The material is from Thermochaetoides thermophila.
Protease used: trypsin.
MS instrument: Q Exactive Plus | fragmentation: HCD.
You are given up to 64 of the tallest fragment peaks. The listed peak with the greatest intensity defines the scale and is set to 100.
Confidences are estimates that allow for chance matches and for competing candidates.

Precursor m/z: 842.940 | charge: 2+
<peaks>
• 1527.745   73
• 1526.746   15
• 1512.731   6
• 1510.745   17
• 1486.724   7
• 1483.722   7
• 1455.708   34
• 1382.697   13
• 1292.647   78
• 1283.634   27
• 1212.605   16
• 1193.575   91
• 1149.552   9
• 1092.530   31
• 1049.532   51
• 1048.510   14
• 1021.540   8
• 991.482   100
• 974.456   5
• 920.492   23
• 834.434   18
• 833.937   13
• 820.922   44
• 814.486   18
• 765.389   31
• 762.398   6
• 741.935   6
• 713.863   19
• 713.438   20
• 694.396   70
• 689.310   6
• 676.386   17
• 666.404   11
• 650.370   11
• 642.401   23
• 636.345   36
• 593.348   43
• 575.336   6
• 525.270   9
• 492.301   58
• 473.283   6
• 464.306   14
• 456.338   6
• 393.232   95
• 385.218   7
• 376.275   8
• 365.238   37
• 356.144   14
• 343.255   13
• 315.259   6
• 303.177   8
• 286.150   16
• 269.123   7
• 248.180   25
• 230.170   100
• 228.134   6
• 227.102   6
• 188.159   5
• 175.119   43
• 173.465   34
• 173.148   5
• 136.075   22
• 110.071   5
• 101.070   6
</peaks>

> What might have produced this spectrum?
  [TMT6plex]-YVTTPEEYAVQR, high, 99%

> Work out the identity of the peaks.
101.070 = imm(Q), 136.075 = imm(Y), 175.119 = y1, 227.102 = int(PE), 228.134 = int(VQ), 230.170 = tag ion, 286.150 = y2-NH3, 303.177 = y2, 356.144 = int(PEE), 365.238 = a1, 385.218 = y3-NH3, 393.232 = b1, 464.306 = a2, 473.283 = y4, 492.301 = b2, 575.336 = b3-H2O, 593.348 = b3, 636.345 = y5, 666.404 = a4, 676.386 = b4-H2O, 689.310 = int(PEEYAV), 694.396 = b4, 765.389 = y6, 833.937 = precursor-H2O++, 834.434 = precursor-H2O++ iso1, 920.492 = b6, 974.456 = y8-NH3, 991.482 = y8, 1021.540 = a7, 1049.532 = b7, 1092.530 = y9, 1193.575 = y10, 1212.605 = b8, 1283.634 = b9, 1292.647 = y11, 1382.697 = b10

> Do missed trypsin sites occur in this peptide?
No missed sites.

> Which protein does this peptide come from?
Neutral ceramidase (CTHT_0041230, G0SA72, Chaetomium thermophilum), residues 554 to 565.